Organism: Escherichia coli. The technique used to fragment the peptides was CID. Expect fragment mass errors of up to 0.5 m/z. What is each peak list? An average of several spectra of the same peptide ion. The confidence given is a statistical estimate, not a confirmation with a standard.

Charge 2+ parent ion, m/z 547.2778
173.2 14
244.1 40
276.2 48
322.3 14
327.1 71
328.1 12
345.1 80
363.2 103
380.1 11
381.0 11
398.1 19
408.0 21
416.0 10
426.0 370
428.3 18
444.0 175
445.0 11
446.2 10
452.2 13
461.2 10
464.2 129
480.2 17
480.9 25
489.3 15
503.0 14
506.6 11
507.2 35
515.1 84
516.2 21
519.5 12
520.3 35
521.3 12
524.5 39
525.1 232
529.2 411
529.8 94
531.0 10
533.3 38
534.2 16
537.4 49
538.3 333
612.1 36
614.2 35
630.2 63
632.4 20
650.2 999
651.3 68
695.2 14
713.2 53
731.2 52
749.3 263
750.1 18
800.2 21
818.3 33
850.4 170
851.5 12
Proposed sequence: DGATVVSTSTR
Assignment confidence: secure
PTMs: none
Theoretical neutral mass: 1092.5411 Da
Intensity explained: 74%
Cleavages seen: 6 of 10
Source protein: Aconitate hydratase B (acnB, P36683)
Location: 781-791
Peak identities: [(650.2, "y6"), (426.0, "y8(2+) or b5-H2O"), (538.3, "p-H2O(2+)"), (749.3, "y7"), (525.1, "b6-H2O"), (444.0, "b5"), (850.4, "y8"), (464.2, "y4"), (363.2, "y3"), (515.1, "a6"), (327.1, "b4-H2O"), (651.3, "y6+i"), (630.2, "b7"), (713.2, "b8-H2O"), (276.2, "y2"), (244.1, "b3"), (533.3, "y5-H2O"), (612.1, "b7-H2O"), (818.3, "b9"), (800.2, "b9-H2O"), (851.5, "y8+i"), (445.0, "b5+i")]